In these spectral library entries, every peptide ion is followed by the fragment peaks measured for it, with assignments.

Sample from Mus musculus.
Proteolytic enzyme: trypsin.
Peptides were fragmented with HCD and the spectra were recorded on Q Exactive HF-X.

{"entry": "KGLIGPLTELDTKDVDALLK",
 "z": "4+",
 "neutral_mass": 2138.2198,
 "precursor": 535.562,
 "mzs": [147.113,149.045,159.092,167.056,175.119,199.180,231.097,239.095,260.198,281.051,288.204,299.062,341.218,344.976,356.228,357.177,358.180,359.028,415.036,442.276,444.318,469.313,490.263,501.797,503.108,559.317,586.329,633.308,634.312,657.430,680.358,685.402,704.348,705.348,706.339,730.892,773.437,817.427,818.435,827.533,842.461,857.428,901.529,902.438,916.468,931.510,932.515,984.512,1002.577,1004.494,1044.582,1045.606,1117.604,1118.624,1723.320],
 "intensities": [9,12,25,12,12,7,7,8,8,13,8,100,3,3,5,3,3,13,34,4,5,34,5,6,15,4,10,8,9,7,7,7,9,14,7,10,12,5,9,4,3,3,3,2,2,5,5,2,3,2,2,3,3,3,1],
 "ann": ["y1","","","","","","","","y2","","","","int(GLIG)","","","","","","","","y4","b5","","y9 2+","","y10 2+","","","","","y12 2+","","","","","y13 2+","y7","","","","","","y8","","","b18-H2O 2+","","","y9","","","","y10","",""]}
Estimated confidence: 0.98